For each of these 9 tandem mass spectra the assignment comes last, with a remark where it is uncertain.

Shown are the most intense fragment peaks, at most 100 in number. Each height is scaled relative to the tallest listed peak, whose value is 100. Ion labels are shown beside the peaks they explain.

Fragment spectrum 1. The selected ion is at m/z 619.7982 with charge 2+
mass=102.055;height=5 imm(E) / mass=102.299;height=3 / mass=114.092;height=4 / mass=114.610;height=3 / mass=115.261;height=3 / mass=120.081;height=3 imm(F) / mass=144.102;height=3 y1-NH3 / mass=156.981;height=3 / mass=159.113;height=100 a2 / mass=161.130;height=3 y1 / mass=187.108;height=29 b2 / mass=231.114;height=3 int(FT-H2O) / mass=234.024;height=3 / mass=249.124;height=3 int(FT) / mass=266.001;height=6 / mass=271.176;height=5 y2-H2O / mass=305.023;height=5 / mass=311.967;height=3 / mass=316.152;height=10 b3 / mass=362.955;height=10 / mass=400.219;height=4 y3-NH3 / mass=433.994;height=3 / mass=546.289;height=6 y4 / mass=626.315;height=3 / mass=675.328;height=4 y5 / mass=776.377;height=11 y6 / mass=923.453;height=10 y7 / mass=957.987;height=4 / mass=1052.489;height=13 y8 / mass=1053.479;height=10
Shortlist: {"SVEFTEEQQK[Methyl]": "85%", "something unlisted": "15%"}

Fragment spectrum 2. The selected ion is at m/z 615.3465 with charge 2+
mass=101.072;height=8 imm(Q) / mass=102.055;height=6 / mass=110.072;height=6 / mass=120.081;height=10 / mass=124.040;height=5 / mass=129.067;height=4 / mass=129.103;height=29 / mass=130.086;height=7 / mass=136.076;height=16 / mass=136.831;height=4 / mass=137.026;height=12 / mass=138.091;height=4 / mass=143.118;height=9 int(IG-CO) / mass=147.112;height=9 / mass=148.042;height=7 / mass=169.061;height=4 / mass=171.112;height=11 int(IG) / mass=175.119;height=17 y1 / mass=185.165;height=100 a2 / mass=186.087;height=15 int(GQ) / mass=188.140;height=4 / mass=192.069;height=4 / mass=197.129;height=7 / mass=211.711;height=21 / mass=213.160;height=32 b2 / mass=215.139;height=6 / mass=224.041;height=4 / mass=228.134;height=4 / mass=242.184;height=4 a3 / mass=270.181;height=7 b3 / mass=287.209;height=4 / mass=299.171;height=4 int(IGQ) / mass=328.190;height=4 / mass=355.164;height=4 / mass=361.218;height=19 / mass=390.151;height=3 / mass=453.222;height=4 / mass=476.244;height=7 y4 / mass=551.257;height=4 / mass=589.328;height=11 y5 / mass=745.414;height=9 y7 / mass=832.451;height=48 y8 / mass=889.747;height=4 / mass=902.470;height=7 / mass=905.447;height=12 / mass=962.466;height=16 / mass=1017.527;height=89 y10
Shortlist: {"VIGQSGVLD[Methyl]TAR": "50%", "VIGQSGVLDTAR[Methyl]": "25%", "something unlisted": "25%"}
These differ only in where the modification sits.

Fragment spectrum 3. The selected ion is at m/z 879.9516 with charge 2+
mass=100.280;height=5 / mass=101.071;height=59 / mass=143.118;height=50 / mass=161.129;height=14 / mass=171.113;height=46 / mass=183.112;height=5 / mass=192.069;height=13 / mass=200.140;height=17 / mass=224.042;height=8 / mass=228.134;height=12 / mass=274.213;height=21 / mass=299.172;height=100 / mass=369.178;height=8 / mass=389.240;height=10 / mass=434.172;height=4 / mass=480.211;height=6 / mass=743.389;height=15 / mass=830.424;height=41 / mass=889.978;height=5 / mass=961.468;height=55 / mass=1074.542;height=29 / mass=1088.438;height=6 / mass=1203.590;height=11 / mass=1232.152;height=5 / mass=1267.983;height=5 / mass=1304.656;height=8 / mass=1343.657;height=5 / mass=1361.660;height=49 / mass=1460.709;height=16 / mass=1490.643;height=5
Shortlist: none found

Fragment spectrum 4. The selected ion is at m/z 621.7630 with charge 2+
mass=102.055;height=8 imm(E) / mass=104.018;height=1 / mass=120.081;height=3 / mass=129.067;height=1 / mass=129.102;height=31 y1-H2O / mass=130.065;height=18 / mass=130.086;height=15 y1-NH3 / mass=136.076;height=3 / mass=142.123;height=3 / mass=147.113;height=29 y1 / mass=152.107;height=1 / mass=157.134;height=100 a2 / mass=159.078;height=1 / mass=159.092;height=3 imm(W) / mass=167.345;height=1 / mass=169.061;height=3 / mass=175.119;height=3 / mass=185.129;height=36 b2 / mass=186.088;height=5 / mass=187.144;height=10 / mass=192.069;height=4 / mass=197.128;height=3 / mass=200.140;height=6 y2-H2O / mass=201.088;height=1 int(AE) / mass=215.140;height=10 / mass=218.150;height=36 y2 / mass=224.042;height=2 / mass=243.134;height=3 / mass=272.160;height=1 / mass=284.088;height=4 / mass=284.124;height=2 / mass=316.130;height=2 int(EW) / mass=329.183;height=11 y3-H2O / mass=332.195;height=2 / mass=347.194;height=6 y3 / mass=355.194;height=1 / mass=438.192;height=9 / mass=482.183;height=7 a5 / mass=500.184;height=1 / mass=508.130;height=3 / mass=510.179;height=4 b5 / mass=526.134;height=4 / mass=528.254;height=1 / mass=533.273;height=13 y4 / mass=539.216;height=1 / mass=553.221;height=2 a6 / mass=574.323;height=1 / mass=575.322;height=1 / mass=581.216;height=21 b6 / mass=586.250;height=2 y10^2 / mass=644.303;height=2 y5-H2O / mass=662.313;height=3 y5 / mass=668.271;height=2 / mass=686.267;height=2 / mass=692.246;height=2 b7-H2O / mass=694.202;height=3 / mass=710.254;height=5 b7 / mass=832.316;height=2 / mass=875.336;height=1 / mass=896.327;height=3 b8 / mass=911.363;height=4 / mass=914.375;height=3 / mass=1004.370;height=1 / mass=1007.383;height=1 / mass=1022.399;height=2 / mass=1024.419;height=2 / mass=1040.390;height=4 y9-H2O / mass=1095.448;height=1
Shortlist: {"ALEGDAEWEAK and an aluminium ion in place of three protons (+23.958 Da), position not fixed by the fragments": "90%"}

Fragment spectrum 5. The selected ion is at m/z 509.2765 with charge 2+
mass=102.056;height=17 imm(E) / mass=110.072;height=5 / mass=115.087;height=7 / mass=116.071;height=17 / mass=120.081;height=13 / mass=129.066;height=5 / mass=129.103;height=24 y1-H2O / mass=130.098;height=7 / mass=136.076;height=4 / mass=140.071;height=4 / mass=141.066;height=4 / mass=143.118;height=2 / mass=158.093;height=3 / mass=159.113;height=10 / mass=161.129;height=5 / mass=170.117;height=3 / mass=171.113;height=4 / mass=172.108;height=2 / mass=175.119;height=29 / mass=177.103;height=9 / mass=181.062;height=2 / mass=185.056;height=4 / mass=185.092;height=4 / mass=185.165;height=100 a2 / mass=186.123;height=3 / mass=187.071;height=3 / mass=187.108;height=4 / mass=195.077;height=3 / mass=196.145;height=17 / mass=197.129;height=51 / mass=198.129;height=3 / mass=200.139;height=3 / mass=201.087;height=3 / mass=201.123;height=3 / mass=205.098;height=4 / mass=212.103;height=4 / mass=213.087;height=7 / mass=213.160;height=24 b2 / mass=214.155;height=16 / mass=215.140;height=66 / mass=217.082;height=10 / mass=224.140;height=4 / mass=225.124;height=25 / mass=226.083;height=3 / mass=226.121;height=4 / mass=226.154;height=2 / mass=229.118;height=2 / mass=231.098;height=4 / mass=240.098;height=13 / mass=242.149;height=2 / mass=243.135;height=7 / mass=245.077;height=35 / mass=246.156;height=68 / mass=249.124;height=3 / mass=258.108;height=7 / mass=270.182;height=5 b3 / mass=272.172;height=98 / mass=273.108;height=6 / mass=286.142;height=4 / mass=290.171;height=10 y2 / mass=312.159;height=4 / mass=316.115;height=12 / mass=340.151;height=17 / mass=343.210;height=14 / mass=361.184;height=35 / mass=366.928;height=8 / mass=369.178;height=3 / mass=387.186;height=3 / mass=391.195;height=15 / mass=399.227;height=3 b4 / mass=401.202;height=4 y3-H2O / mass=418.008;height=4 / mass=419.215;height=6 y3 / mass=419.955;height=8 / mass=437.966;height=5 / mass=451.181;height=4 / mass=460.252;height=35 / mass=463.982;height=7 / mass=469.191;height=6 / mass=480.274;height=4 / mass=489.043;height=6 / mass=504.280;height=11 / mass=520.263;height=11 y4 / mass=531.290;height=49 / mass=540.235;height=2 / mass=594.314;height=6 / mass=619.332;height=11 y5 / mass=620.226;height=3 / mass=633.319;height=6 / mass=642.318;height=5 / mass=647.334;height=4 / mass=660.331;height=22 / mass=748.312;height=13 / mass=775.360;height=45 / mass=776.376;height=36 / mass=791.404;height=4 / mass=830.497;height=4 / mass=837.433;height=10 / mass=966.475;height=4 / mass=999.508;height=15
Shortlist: {"VLGEVTEE[Methyl]K": "35%", "something unlisted": "65%"}

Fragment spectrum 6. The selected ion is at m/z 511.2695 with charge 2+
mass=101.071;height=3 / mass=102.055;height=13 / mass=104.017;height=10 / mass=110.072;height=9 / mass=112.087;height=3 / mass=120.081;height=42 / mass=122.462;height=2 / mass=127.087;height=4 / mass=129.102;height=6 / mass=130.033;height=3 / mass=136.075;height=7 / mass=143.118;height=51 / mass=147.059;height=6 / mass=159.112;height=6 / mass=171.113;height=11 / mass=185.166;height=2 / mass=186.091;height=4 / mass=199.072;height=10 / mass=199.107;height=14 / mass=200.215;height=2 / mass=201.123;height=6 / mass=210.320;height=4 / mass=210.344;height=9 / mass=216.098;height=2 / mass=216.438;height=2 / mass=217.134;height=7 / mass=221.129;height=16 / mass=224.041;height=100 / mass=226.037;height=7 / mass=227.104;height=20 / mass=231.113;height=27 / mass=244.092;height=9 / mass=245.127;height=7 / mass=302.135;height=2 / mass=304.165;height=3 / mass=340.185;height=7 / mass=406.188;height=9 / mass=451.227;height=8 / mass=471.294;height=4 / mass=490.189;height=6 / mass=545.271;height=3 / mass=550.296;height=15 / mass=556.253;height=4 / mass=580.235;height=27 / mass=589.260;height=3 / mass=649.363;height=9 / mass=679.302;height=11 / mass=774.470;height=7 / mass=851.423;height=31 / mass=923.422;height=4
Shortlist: unknown

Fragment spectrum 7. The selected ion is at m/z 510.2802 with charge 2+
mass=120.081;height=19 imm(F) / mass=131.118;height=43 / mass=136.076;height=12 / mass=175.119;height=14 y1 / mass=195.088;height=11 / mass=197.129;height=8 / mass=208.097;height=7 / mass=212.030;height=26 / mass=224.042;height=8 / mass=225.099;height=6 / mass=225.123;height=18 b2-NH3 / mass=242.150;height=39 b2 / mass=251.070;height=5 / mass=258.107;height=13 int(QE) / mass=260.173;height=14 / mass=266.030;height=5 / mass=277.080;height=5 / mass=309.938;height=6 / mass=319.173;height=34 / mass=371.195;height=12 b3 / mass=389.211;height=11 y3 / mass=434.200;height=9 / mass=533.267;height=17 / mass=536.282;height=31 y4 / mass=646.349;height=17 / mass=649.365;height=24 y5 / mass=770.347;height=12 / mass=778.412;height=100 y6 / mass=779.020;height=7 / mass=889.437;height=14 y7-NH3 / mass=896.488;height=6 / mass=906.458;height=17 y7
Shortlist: {"IQELFE[Methyl]AR": "85%", "something unlisted": "15%"}

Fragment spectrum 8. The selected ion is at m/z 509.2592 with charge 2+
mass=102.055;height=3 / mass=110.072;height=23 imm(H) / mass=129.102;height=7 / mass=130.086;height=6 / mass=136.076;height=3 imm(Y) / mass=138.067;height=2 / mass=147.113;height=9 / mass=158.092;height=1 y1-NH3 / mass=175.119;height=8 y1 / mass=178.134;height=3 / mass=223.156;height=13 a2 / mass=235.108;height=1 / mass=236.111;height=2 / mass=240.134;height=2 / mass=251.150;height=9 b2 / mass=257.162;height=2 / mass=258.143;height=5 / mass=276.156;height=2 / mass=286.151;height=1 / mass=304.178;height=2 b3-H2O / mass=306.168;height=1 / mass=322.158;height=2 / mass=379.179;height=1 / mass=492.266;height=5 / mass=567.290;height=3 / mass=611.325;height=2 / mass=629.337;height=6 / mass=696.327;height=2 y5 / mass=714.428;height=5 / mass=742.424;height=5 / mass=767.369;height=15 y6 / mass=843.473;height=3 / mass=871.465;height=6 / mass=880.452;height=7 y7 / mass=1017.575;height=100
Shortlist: {"HLAE[Methyl]TYNR": "55%", "something unlisted": "45%"}

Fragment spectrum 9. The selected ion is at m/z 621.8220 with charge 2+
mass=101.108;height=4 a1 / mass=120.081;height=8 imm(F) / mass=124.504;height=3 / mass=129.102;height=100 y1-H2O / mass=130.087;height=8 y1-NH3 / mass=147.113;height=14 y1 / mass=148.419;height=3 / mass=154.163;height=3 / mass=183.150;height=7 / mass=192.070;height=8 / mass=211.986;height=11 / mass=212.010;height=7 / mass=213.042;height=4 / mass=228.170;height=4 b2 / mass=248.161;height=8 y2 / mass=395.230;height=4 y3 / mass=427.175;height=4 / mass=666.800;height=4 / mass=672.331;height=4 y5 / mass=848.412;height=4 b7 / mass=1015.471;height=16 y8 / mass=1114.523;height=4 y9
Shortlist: {"KVE[Methyl]EAYNFTK": "45%", "KVEE[Methyl]AYNFTK": "45%"}
These differ only in where the modification sits.

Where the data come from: The analysed material came from Bacillus subtilis subsp. subtilis str. 168. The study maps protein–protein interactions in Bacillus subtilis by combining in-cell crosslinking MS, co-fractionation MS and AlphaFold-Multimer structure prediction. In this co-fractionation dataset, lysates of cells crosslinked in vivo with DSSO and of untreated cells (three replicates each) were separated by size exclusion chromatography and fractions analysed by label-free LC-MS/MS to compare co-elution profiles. Proteins were subjected to digestion with trypsin. The instrument used was Q Exactive.